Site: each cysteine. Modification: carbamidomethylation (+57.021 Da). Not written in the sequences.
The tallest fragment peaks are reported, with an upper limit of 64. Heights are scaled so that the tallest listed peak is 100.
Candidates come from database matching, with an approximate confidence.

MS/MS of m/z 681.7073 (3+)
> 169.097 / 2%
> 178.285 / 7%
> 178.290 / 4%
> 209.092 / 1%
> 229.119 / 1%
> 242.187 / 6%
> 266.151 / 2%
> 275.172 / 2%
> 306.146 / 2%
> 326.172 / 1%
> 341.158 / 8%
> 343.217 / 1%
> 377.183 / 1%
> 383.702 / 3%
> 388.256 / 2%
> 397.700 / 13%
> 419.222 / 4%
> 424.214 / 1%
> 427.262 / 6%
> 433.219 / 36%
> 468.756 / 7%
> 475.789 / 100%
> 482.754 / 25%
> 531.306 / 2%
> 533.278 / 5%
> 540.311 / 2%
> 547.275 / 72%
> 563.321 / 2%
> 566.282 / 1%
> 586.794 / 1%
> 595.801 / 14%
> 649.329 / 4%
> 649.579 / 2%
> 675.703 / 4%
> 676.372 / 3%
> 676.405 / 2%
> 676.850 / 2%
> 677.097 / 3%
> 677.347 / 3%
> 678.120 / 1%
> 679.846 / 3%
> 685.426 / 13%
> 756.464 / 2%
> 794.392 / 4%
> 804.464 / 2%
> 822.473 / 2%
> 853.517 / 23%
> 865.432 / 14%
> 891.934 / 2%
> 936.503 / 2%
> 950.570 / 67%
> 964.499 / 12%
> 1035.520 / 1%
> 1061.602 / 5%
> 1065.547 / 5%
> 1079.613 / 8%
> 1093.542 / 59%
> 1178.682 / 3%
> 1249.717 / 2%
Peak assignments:
y2 +QK	275.172
y3 +L	388.256
y6 +PTV	685.426
y6²⁺	343.217
y7 +A	756.464
y8 +P	853.517
y8²⁺	427.262
y9 +P	950.570
y9²⁺	475.789
y10 +E	1079.613
y10²⁺	540.311
y11 +V	1178.682
y12 +A	1249.717
b5	566.282
b6²⁺ +D	341.158
b7 +L	794.392
b7²⁺	397.700
b8 +A	865.432
b8²⁺	433.219
b9 +V	964.499
b9²⁺	482.754
b10 +E	1093.542
b10²⁺	547.275
b11²⁺ +P	595.801
b13²⁺ +PA	679.846
y10-H2O	1061.602
y10-H2O²⁺	531.306
b8-H2O²⁺	424.214
b11-H2O²⁺	586.794
a9	936.503
a10	1065.547
parent-H2O³⁺	675.703
internal PA	169.097
internal DL	229.119
internal PPA	266.151
internal VEP	326.172
internal PPAPTV	563.321
Match: TGNRHDLAVEPPAPTVLQK (near certain, 99%)
Mods: none | Monoisotopic mass: 2042.0909 Da | Precursor error: +4.5 ppm | Organism: Escherichia coli

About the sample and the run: Origin (species): Escherichia coli. Peptides were produced with trypsin as the protease. MS2 spectra: HCD, acquired on Orbitrap Fusion Lumos.